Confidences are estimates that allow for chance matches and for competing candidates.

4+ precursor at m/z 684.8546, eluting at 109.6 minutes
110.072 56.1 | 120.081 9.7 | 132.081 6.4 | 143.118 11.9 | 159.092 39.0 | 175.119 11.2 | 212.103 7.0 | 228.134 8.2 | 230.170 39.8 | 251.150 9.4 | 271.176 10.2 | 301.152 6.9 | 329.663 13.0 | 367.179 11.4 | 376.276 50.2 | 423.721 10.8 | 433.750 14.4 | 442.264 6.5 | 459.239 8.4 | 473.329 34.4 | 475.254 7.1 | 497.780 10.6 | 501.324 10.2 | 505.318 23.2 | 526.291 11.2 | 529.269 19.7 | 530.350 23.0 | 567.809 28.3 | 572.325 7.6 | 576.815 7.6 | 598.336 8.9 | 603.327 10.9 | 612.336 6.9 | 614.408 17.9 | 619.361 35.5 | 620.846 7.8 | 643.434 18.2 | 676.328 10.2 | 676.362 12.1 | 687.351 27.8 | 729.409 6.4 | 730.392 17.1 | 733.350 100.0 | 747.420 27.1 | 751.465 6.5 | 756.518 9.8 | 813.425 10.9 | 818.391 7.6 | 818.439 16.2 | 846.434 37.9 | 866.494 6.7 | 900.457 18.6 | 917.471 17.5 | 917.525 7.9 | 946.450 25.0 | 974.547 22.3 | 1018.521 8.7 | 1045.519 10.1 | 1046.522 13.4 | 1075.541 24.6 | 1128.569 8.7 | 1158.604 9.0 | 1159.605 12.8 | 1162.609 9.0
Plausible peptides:
  [TMT6plex]-AVTLHDQGTAQWADLSSQFYLR (prob. 99%)
Molecular formula: C120[13C]4H187N32[15N]O37
Precursor error: +0.8 ppm
Bonds covered: 14 of 21
From protein: Ubiquitin-like modifier-activating enzyme 1 (UBA1, P22314)
Position in protein: 98-119
Precursor neutral mass: 2735.389 Da
Peaks accounted for:
- imm(H), 110.072
- imm(F), 120.081
- imm(W), 159.092
- y1, 175.119
- intact tag, 230.170
- y2-NH3, 271.176
- internal TAQ, 301.152
- b6(2+), 433.750
- a3, 473.329
- b7(2+), 497.780
- b3, 501.324
- b8(2+), 526.291
- b9-H2O(2+), 567.809
- b9(2+), 576.815
- y4, 598.336
- b10-H2O(2+), 603.327
- b10(2+), 612.336
- b4, 614.408
- b11(2+), 676.362
- b5, 751.465
- y6, 813.425
- b6, 866.494
- y7, 900.457
- y9, 1128.569

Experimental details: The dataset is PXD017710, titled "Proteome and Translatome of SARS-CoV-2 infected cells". Taxon: Homo sapiens. Digestion enzyme: trypsin. Which instrument and fragmentation? Q Exactive HF and HCD.